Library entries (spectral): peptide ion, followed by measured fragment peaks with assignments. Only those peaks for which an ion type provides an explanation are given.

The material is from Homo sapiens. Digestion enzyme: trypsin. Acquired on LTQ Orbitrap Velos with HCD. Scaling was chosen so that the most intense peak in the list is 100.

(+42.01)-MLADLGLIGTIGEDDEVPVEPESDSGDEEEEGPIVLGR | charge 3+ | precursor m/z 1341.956
169.133; 10 "internal VP-CO" / 175.118; 8 "y_1" / 197.128; 15 "internal VP" / 227.101; 5 "internal EP" / 232.139; 35 "y_2" / 287.141; 19 "b_2"
300.154; 20 "internal LAD" / 326.169; 26 "internal EVP" / 345.223; 39 "y_3" / 357.175; 5 "internal ADLG" / 358.178; 13 "b_3" / 429.160; 5 "internal PESD"
444.291; 23 "y_4" / 473.205; 34 "b_4" / 586.288; 30 "b_5" / 643.309; 100 "b_6" / 654.426; 9 "y_6" / 711.448; 27 "y_7"
756.392; 54 "b_7" / 840.491; 8 "y_8" / 869.477; 30 "b_8" / 926.499; 5 "b_9" / 957.928; 10 "y_18++" / 969.533; 8 "y_9"
1009.532; 6 "b_10-H2O" / 1098.571; 8 "y_10" / 1120.513; 13 "y_21++" / 1122.618; 7 "b_11-H2O" / 1227.615; 8 "y_11" / 1399.659; 9 "y_13"
1486.690; 7 "y_14" / 1487.695; 10 "y_14 iso1" / 1688.751; 6 "y_16" / 1914.849; 16 "y_18"
ID confidence: high

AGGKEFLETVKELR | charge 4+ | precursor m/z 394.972
101.071; 25 "a_2" / 102.055; 35 "immonium E" / 120.081; 76 "immonium F" / 129.066; 17 "b_2" / 173.128; 37 "internal TV-CO" / 175.118; 27 "y_1"
186.123; 31 "internal GK" / 201.123; 20 "internal TV" / 233.164; 25 "internal FL-CO" / 249.123; 26 "internal EF-CO" / 261.159; 12 "internal FL" / 277.117; 15 "internal EF"
288.202; 68 "y_2" / 372.188; 21 "internal GGKE" / 417.244; 60 "y_3" / 545.338; 100 "y_4" / 644.408; 34 "y_5" / 745.454; 45 "y_6"
856.485; 11 "y_7-H2O" / 874.498; 35 "y_7" / 987.579; 13 "y_8"
ID confidence: high